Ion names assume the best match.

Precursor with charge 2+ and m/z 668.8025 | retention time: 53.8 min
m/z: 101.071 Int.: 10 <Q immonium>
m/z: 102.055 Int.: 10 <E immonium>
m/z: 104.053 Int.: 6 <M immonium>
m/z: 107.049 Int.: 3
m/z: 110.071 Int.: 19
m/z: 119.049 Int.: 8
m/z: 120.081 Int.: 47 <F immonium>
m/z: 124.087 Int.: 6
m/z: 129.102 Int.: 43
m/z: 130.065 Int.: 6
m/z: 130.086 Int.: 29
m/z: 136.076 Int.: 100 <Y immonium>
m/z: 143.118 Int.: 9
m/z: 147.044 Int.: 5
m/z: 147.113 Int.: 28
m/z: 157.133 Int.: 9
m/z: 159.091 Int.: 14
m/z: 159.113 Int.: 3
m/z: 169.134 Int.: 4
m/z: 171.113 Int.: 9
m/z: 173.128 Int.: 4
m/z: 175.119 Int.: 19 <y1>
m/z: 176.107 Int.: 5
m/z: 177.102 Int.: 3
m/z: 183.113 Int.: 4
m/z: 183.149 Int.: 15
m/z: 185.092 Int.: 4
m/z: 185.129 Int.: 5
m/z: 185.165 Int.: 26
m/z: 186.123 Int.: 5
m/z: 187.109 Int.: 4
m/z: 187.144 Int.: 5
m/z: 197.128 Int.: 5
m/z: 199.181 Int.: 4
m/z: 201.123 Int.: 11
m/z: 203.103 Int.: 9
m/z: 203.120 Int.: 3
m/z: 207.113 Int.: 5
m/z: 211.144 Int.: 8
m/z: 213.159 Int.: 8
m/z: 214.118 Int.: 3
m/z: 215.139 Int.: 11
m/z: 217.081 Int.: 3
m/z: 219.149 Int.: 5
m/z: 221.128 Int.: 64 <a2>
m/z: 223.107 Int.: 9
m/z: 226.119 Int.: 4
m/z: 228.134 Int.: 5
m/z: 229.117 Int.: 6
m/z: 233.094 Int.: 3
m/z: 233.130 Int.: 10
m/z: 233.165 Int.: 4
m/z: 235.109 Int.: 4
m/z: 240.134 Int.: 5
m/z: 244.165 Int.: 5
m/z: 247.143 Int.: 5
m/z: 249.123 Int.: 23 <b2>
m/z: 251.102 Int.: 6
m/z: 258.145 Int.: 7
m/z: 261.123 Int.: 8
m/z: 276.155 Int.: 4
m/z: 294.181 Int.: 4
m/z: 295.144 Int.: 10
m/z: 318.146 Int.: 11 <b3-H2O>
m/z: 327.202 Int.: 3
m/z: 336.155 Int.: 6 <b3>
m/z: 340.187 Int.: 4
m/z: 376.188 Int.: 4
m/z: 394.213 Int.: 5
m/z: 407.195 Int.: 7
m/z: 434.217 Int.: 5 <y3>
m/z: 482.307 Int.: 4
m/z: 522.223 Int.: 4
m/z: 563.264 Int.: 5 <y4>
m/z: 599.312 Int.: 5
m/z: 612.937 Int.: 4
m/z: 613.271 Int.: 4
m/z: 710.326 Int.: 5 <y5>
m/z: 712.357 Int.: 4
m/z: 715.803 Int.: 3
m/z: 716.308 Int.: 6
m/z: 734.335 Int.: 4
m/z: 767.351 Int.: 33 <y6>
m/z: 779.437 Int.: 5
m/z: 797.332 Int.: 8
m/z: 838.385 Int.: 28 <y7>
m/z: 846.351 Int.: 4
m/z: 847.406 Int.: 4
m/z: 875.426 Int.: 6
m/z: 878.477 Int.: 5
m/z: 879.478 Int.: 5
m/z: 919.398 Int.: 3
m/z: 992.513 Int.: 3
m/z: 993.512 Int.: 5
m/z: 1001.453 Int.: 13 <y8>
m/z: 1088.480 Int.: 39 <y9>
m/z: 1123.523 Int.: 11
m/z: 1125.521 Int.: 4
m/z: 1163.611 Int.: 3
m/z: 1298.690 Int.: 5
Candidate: TFSYAGFEMQR (prob. 99%)
PTMs: none
Calculated monoisotopic mass: 1335.5918 Da
Precursor error: -1.0 ppm
Explained intensity: 42%
Measured neutral mass: 1335.590 Da

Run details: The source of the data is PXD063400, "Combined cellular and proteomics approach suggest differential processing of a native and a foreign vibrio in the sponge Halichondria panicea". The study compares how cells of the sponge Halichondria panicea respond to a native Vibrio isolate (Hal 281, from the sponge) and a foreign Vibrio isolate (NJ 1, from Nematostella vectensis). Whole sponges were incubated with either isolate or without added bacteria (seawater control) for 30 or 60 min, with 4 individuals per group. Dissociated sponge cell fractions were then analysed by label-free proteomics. Sample details: organism: Halichondria panicea; material: dissociated sponge cells. Protein digestion was performed with trypsin. Note that the data were acquired on Q Exactive Plus with HCD fragmentation.